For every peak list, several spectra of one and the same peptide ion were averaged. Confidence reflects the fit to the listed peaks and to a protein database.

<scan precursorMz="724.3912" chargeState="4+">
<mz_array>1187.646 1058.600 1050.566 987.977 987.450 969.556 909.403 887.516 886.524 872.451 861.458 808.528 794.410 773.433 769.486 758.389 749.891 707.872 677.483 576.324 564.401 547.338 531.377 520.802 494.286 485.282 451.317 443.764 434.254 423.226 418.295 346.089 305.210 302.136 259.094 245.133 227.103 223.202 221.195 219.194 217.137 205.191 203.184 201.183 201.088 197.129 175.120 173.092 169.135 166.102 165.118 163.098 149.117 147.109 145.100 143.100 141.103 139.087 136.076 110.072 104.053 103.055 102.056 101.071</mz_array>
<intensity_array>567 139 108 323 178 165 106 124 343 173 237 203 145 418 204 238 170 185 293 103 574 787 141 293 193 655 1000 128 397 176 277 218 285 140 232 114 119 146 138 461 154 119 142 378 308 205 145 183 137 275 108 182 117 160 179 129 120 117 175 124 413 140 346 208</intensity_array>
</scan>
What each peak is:
104.053  immonium M
110.072  immonium H
305.210  cleaved tag
346.089  internal-DN(+0.98)D
418.295  b1
451.317  y1
531.377  b2
564.401  y2
576.324  y7(2+)
677.483  y3
707.872  b10(2+)
758.389  b11(2+)
769.486  b4
808.528  y4
872.451  b13(2+)
987.450  b15(2+)
Peptide call: (+304.21)-IITHPN(+0.98)FN(+0.98)GNTLDN(+0.98)DIMLIK(+304.21)
ID confidence: 0.50
Next best: (+304.21)-IITHPNFN(+0.98)GN(+0.98)TLDN(+0.98)DIMLIK(+304.21) (0.40); (+304.21)-IITHPN(+0.98)FNGN(+0.98)TLDN(+0.98)DIMLIK(+304.21) (0.05)
Same sequence; the site is what is uncertain.

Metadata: In terms of species, the sample is from Escherichia coli. The method of fragmentation was HCD.